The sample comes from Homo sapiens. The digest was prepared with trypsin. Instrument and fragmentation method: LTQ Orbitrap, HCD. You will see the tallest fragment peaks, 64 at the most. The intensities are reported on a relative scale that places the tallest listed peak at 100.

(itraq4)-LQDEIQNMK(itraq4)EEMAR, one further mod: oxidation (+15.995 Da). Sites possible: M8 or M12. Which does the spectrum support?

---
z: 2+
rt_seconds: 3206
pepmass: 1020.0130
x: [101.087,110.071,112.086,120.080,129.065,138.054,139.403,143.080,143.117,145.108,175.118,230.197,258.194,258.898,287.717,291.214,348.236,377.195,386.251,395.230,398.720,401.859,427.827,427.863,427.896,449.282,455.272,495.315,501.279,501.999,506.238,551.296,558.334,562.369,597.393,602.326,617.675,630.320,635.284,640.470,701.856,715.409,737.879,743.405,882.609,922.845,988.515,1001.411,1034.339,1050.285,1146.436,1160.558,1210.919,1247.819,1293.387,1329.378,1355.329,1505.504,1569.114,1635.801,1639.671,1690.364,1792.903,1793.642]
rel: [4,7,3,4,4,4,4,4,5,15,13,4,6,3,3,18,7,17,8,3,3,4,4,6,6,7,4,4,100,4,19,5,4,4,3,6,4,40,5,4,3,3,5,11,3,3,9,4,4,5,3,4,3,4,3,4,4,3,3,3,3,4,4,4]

The site turns out to be M8: (itraq4)-LQDEIQNM(ox)K(itraq4)EEMAR. Looking at y3 at 377.195, y4 at 506.238 and y5 at 635.284, the match is with M8, not with M12.

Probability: 99%
Identified fragments:
* 175.12 = y1
* 377.20 = y3
* 506.24 = y4
* 635.28 = y5
* 258.19 = b1
* 386.25 = b2
* 501.28 = b3
* 630.32 = b4
* 743.41 = b5
* 230.20 = a1
* 602.33 = a4
* 715.41 = a5
* 112.09 = immonium R-NH3
* 145.11 = whole tag